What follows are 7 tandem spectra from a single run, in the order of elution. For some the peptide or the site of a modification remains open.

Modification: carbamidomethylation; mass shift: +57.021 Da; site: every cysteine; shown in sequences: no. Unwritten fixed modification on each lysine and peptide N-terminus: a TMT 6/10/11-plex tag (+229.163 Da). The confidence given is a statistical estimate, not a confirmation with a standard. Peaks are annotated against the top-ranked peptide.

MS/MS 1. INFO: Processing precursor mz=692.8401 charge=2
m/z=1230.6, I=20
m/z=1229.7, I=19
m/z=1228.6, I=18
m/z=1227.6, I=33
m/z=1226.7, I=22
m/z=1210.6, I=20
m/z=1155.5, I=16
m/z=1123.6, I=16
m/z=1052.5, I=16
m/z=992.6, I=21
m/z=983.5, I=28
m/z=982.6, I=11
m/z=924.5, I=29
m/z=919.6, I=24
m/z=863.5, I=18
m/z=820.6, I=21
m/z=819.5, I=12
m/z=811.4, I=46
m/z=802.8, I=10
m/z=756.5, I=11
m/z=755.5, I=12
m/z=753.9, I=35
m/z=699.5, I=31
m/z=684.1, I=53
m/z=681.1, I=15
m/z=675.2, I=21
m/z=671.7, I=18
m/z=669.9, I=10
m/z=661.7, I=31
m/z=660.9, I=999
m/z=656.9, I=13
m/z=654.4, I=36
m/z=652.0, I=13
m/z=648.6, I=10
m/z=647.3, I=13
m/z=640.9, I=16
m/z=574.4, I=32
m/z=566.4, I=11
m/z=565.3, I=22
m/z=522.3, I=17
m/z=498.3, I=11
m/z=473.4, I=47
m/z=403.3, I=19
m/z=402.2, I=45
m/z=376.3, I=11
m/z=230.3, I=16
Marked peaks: y5 = 574.4, y8 = 992.6, b4 = 811.4, b5 = 924.5, b6 = 1052.5, b7 = 1123.6, b8 = 1210.6, a3 = 654.4, parent-H2O^2+ = 684.1
Top hit: YECEIQASR (90%)
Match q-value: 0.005; Source protein: Breast cancer metastasis-suppressor 1-like protein (BRMS1L, Q5PSV4)

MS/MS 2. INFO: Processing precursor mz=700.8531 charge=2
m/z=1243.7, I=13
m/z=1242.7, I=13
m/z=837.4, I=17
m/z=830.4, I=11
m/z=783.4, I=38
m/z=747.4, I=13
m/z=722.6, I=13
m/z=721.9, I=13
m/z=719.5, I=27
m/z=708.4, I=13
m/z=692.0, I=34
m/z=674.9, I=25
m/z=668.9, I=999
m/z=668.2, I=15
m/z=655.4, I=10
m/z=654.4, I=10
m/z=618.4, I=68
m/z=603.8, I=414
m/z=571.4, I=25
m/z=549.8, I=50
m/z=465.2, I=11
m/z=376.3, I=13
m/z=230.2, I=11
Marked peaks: y1 = 376.3, y3 = 654.4, y4 = 783.4, b3 = 618.4, b4 = 747.4, a4 = 719.5, parent-H2O^2+ = 692.0
Top hit: CLDEM[Oxidation]MK (50%); or CLDEMM[Oxidation]K (35%)
Source protein: Ras GTPase-activating protein 2 (RASA2, Q15283)

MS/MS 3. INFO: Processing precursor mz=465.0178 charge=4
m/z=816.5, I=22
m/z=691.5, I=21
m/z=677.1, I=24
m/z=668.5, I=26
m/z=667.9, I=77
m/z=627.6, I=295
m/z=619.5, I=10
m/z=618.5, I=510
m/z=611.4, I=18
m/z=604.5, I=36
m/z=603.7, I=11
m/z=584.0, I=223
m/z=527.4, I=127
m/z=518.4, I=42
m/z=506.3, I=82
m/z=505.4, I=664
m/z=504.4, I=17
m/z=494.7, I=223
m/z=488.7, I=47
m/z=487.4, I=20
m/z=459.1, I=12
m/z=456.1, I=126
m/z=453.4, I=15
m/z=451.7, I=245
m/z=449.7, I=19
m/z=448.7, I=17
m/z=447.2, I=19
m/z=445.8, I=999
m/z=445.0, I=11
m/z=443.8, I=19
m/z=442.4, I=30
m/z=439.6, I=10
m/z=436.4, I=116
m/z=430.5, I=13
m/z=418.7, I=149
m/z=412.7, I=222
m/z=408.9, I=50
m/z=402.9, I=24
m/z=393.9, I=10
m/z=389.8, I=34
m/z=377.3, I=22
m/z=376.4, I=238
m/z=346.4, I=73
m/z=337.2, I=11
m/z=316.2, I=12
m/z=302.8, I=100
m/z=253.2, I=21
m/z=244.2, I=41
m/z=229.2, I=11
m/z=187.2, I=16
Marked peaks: y1 = 376.4, y2 = 505.4, y2^2+ = 253.2, y3 = 604.5, y3^2+ = 302.8, y4 = 691.5, y4^2+ = 346.4, y5^2+ = 402.9, b8^2+ = 527.4, b9^2+ = 584.0, b10^2+ = 627.6, b11^2+ = 677.1, y2-H2O = 487.4, b8-H2O^2+ = 518.4, b10-H2O^2+ = 618.5, b11-H2O^2+ = 667.9, y1 iso1 = 377.3, y2 iso1 = 506.3
Top hit: HEQGLSTALSVEK (98%)
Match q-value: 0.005; Source protein: Splicing factor 45 (RBM17, Q96I25)

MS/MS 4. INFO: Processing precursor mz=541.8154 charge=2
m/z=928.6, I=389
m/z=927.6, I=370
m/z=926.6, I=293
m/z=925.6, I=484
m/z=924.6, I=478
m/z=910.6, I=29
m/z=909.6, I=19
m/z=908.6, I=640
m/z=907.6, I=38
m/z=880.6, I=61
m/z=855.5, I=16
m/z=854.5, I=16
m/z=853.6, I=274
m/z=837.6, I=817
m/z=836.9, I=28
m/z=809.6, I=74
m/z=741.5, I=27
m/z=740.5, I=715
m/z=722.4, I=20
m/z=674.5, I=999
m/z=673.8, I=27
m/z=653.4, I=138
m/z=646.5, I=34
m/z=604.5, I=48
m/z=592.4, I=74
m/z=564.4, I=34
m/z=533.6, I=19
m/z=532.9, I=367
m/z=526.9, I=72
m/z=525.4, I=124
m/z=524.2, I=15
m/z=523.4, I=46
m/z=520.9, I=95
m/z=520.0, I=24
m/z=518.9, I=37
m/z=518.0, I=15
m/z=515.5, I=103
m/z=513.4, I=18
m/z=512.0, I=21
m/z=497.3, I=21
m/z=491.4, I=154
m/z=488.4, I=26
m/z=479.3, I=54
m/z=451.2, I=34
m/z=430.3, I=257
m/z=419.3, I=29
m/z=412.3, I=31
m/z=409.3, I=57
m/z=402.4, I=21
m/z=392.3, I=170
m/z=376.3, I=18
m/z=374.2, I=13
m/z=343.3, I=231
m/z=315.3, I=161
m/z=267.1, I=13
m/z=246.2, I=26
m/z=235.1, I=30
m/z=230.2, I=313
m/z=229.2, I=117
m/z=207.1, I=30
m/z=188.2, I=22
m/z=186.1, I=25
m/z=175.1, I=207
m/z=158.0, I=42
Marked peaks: y1 = 175.1, y2 = 246.2, y3 = 409.3, y5 = 653.4, y6 = 740.5, b1 = 343.3, b2 = 430.3, b4 = 674.5, b5 = 837.6, b6 = 908.6, y2-NH3 = 229.2, y3-NH3 = 392.3, y4-NH3 = 523.4, y6-H2O = 722.4, b2-H2O = 412.3, b3-H2O = 525.4, a1 = 315.3, a2 = 402.4, a3 = 515.5, a4 = 646.5, a5 = 809.6, a6 = 880.6, parent-H2O^2+ = 532.9, y4-NH3 iso1 = 524.2, y6 iso1 = 741.5, b6 iso1 = 909.6
Top hit: LSLMYAR (98%)
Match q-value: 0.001; Source protein: DNA-dependent protein kinase catalytic subunit (PRKDC, P78527)

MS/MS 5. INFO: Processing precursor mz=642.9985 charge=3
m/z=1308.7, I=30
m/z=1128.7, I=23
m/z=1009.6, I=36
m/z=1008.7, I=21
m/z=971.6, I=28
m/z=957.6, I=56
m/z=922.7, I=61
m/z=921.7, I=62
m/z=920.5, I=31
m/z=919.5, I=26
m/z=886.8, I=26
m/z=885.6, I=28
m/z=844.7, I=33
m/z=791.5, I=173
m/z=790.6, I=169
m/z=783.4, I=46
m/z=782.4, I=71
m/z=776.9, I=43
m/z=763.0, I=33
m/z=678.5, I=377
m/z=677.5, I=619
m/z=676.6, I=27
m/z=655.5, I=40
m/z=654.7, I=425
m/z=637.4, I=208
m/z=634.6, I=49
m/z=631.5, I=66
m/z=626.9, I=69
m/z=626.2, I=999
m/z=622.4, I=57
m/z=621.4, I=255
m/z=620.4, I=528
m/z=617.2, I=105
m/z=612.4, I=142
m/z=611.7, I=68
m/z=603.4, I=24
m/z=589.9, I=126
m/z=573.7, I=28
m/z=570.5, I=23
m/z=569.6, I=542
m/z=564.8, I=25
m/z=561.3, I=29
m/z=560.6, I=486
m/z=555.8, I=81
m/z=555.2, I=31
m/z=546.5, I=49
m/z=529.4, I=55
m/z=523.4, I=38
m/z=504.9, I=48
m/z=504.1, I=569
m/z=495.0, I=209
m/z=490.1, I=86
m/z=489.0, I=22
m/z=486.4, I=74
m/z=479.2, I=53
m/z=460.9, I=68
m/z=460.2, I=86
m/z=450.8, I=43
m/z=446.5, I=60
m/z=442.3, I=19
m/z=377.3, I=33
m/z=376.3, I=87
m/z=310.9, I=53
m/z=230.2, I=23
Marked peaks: y1 = 376.3, y2 = 523.4, y3 = 620.4, y3^2+ = 310.9, y4 = 677.5, y5 = 790.6, y6 = 921.7, y7 = 1008.7, b4 = 782.4, b5 = 919.5, b5^2+ = 460.2, b6^2+ = 504.1, b7^2+ = 569.6, b8^2+ = 626.2, b9^2+ = 654.7, y3-NH3 = 603.4, y8-NH3 = 1128.7, b6-H2O^2+ = 495.0, b8-H2O^2+ or b8-NH3^2+ = 617.2, parent-H2O^3+ = 637.4, y3 iso1 = 621.4
Top hit: NFMCHSMLGPFK (99%)
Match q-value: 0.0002; Source protein: Structural maintenance of chromosomes protein 6 (SMC6, Q96SB8)

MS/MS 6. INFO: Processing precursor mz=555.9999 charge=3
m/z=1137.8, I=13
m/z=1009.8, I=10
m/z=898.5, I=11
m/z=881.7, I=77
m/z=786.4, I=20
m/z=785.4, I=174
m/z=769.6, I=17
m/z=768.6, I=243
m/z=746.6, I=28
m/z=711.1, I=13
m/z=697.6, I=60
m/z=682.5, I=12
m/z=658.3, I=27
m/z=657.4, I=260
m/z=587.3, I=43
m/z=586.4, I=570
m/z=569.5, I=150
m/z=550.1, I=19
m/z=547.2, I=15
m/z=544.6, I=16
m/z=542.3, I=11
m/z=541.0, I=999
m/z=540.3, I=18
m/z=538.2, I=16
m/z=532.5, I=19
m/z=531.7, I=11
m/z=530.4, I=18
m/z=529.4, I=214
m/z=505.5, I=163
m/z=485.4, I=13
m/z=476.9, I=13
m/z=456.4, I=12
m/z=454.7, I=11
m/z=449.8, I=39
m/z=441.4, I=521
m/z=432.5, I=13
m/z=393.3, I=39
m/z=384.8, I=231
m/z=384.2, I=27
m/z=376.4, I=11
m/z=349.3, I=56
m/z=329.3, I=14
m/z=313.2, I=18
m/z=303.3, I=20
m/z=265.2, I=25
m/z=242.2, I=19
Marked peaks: y5 = 529.4, y5^2+ = 265.2, y6 = 586.4, y7 = 657.4, y8 = 785.4, y8^2+ = 393.3, y9 = 898.5, y9^2+ = 449.8, b3 = 569.5, b4 = 697.6, b4^2+ = 349.3, b5 = 768.6, b6 = 881.7, b7 = 1009.8, b7^2+ = 505.5, b8^2+ = 541.0, b9 = 1137.8, b13^2+ = 746.6, y8-H2O^2+ = 384.2, b6^2+ or y9-NH3^2+ = 441.4, y5 iso1 = 530.4, y6 iso1 = 587.3, y7 iso1 = 658.3, b5 iso1 = 769.6, y8 iso1 = 786.4
Top hit: LLLQALQAGPEGAR (99%)
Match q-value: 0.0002; Source protein: Fanconi anemia group E protein (FANCE, Q9HB96)

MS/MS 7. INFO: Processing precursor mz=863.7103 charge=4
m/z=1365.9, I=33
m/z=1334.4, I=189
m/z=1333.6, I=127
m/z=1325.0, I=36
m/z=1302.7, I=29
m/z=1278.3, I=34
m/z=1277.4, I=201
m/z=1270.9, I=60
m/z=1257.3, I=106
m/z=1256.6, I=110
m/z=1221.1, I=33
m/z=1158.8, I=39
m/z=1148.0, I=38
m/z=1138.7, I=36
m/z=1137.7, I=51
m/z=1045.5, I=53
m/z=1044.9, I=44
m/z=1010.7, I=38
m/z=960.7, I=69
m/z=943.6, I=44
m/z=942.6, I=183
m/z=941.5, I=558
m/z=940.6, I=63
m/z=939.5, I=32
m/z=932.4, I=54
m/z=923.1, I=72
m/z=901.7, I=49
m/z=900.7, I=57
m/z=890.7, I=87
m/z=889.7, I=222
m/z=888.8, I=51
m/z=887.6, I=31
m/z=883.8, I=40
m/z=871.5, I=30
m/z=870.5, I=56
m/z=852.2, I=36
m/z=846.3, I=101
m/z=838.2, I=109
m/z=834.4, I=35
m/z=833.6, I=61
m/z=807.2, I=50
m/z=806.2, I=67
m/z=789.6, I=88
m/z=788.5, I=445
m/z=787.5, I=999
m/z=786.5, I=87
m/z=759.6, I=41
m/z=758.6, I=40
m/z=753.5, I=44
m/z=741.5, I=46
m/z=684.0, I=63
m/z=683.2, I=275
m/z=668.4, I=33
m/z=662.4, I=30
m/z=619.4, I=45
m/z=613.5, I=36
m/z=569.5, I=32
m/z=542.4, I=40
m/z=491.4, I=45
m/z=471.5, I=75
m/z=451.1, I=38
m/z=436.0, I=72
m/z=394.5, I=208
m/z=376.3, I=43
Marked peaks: y1 = 376.3, y2 = 491.4, y3 = 619.4, y5 = 787.5, y5^2+ = 394.5, y6 = 900.7, y21^2+ = 1256.6, b3 = 542.4, b4 = 613.5, b5 = 741.5, b6 = 870.5, b7 = 941.5, b9 = 1137.7, b11^2+ = 683.2, b14^2+ = 833.6, b15^2+ = 889.7, b16^2+ = 940.6, b23^2+ = 1333.6, y5 iso1 = 788.5, b6 iso1 = 871.5, b7 iso1 = 942.6, b9 iso1 = 1138.7
Top hit: SPQAQEAPVNIDEGLTGCTIQLLPAQDK (99%)
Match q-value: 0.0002; Source protein: Microtubule-associated protein 1A (MAP1A, P78559)

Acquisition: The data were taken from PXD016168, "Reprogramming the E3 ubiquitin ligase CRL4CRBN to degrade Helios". The biological source of the sample is Homo sapiens. Sample details: run type: fraction series; strain: Jurkat; material: cells; health: T-cell acute lymphoblastic leukemia cell line; time: 4 hours; tmt channels: vehicle (DMSO) x3, ALV1 1 µM, ALV2 1 µM; fraction: 16. Proteins were digested with trypsin. Run on Orbitrap Fusion Lumos, fragmented with CID. Fragment tolerance: 0.5 m/z.